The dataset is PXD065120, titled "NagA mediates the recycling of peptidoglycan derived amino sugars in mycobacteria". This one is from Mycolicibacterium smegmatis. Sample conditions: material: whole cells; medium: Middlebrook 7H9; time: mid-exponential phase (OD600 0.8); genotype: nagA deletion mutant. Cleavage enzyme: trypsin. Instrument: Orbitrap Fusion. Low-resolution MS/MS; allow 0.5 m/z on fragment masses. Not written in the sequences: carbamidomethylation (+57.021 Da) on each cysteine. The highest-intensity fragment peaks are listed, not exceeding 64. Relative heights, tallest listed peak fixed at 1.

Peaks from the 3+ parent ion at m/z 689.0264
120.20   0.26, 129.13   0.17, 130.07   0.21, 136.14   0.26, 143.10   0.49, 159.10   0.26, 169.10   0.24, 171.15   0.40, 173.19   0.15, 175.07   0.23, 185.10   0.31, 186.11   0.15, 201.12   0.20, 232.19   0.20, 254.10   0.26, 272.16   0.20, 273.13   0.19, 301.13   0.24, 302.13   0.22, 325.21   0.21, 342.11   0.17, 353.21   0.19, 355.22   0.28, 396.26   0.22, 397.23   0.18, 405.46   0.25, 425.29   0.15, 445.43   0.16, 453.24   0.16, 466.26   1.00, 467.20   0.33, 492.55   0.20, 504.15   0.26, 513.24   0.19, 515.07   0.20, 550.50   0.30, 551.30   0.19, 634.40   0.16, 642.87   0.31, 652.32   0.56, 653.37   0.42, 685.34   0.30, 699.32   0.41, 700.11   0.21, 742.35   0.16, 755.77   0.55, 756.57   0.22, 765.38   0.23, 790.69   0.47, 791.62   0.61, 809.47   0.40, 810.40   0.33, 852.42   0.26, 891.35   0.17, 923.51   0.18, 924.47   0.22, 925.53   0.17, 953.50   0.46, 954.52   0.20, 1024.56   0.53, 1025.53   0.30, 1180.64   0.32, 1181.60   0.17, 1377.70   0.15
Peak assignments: 175.07 y1 +R, 232.19 y2 +G, 185.10 y3(2+) +H, 466.26 y4 +P, 652.32 y5 +W, 765.38 y6 +I, 852.42 y7 +S, 953.50 y8 +T, 1024.56 y9 +A, 1180.64 y11 +GV, 171.15 b2 +GL, 272.16 b3 +T, 504.15 b5 +TM, 634.40 y5-H2O, 254.10 b3-H2O, 355.22 b4-H2O, 924.47 b10-H2O, 791.62 b16-H2O(2+), 143.10 a2, 159.10 Imm-W, 467.20 y4 M+1, 954.52 y8 M+1, 1025.53 y9 M+1, 1181.60 y11 M+1
Plausible peptides:
1. GLTTMNAPVGVATSIWPHGR (confidence 99%)
Mods: none
Molecular formula: C91H145N27O26S
Theoretical neutral mass: 2064.0575 Da
Error: -0.1 ppm
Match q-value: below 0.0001
Source protein: N-carbamoyl-L-amino acid hydrolase (MSMEG_1180, A0QRN4)
Protein positions: 196-215
Organism: Mycolicibacterium smegmatis
Observed mass: 2064.057 Da